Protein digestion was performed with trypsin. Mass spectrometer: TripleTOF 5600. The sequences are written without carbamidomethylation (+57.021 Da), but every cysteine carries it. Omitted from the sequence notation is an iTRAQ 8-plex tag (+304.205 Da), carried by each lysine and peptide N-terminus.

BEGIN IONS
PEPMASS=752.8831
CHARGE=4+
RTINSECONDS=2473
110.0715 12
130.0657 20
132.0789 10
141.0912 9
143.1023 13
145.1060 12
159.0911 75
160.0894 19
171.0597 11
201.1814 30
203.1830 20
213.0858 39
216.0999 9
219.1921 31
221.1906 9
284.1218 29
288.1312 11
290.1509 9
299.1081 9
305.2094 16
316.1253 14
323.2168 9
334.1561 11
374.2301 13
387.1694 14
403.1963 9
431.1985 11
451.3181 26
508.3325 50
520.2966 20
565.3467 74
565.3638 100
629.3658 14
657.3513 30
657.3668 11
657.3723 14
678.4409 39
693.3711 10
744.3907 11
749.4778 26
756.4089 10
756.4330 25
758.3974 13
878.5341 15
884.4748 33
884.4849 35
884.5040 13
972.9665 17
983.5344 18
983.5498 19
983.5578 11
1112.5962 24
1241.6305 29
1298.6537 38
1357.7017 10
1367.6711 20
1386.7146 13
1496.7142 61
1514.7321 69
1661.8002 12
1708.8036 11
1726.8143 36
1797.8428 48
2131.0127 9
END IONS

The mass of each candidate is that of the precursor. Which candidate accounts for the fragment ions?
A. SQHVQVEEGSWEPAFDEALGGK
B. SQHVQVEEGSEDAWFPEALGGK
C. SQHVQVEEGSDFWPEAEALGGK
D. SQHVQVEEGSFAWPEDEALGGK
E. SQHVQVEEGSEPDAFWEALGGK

E = SQHVQVEEGSEPDAFWEALGGK. Compare the matched b and y ions: 16 for A, 16 for B, 15 for C, 15 for D and 19 for E.

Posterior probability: 99%
Fragment matches:
ion	m/z
H immonium	110.07
W immonium	159.09
int(PD)	213.09
int(PDA)	284.12
int(WE-CO)	288.13
intact tag	305.21
int(WE)	316.13
int(FW)	334.16
y1	451.32
y2	508.33
b2	520.30
y3	565.36
a3	629.37
b3	657.37
y4	678.44
y5	749.48
b4	756.43
y6	878.53
b5	884.48
b15(2+)	972.97
b6	983.56
b7	1112.60
b8	1241.63
b9	1298.65
b10-H2O	1367.67
b11-H2O	1496.71
b11	1514.73
b13-H2O	1708.80
b13	1726.81
b14	1797.84
b16	2131.01